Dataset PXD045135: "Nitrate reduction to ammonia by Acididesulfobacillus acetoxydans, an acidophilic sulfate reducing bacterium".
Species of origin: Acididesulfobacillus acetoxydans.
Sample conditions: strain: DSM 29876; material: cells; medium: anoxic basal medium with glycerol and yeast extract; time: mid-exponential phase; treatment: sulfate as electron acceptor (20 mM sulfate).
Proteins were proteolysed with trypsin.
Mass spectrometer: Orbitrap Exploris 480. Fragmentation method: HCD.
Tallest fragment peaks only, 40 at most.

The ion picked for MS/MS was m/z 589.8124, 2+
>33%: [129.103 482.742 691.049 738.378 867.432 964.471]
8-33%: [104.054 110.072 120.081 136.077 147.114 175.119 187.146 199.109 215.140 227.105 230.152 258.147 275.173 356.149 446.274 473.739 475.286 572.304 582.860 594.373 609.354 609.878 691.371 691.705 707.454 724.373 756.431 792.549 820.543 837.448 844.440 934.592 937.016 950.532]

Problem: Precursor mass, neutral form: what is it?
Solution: M = (m/z − 1.00728) × 2 = 1177.610 Da.

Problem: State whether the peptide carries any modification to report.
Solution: No modification to report.

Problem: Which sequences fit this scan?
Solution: LTPEEYGLTR [99%]

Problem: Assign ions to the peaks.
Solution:
482.742,y8++
964.471,y8+
738.378,y6+
187.146,a2+
175.119,y1+
215.140,b2+
136.077,immonium Y
473.739,y8-H2O++
446.274,y4+
356.149,internal PEE

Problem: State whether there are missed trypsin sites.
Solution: There are none.

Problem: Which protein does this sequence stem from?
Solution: Anthranilate phosphoribosyltransferase (trpD, A0A8S0WPN4), residues 249 to 258.

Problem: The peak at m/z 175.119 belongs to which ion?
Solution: m/z 175.119: y1+, the last residue (R), charge 1+.